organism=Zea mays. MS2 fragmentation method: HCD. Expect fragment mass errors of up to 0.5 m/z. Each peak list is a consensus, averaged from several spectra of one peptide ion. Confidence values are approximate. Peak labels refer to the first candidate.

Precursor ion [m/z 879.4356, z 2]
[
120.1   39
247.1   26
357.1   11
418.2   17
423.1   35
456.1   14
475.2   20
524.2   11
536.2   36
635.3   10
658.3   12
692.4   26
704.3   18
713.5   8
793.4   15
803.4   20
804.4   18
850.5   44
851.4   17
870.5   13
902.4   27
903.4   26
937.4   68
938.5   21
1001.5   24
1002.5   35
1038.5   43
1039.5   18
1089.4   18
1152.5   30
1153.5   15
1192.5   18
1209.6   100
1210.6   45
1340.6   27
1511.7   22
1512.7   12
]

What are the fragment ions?
423.1  y3
536.2  y4
635.3  y5
692.4  y6
793.4  y7
850.5  y8
937.4  y9
1038.5  y10
1152.5  y11
1209.6  y12
1340.6  y13
1511.7  y15
247.1  b2
418.2  b4
1192.5  y12-NH3
803.4  b8-H2O
870.5  precursor-H2O(2+)
120.1  immonium F
851.4  y8+i
938.5  y9+i
1039.5  y10+i
1153.5  y11+i
1210.6  y12+i
1512.7  y15+i

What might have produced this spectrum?
VFGNMGNTSGTGVLFTR - 0.99

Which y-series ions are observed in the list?
y3, y4, y5, y6, y7, y8, y9, y10, y11, y12, y13 and y15.